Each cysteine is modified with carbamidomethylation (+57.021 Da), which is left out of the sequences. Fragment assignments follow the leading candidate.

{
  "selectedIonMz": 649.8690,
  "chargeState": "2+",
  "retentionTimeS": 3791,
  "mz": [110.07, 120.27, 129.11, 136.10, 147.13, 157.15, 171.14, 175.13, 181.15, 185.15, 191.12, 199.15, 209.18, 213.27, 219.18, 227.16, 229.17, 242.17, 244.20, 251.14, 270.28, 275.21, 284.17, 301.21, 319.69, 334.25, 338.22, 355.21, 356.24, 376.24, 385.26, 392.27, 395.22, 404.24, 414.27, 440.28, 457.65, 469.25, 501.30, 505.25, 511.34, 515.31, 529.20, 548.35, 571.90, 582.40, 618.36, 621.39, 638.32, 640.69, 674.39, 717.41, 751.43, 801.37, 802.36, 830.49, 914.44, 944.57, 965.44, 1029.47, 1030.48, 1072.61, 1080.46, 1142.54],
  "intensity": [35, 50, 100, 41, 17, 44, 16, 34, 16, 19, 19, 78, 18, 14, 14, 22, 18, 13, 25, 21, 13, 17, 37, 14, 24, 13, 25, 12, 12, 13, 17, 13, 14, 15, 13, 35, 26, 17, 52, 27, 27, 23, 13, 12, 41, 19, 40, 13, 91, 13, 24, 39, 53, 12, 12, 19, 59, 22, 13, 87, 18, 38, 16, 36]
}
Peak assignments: 147.13 y1 +K, 275.21 y3 +GA, 404.24 y4 +E, 505.25 y5 +T, 618.36 y6 +L, 717.41 y7 +V, 830.49 y8 +L, 944.57 y9 +N, 1072.61 y11 +GA, 227.16 b2 +(+42.01)-AL, 284.17 b3 +G, 355.21 b4 +A, 469.25 b5 +N, 582.40 b6 +L, 129.11 y1-H2O, 209.18 b2-H2O, 199.15 a2
Sequence: (+42.01)-ALGANLVLTEGAK
Probability correct: 80%
Measured neutral mass: 1297.723 Da

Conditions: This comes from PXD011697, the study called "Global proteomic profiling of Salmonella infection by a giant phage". Sample details: organism: Salmonella enterica serovar Typhimurium; material: cells; medium: M9CA medium with glucose. Protein digestion was performed with trypsin. Measured on Orbitrap Fusion Lumos. MS2 resolution: low (0.5 m/z tolerance).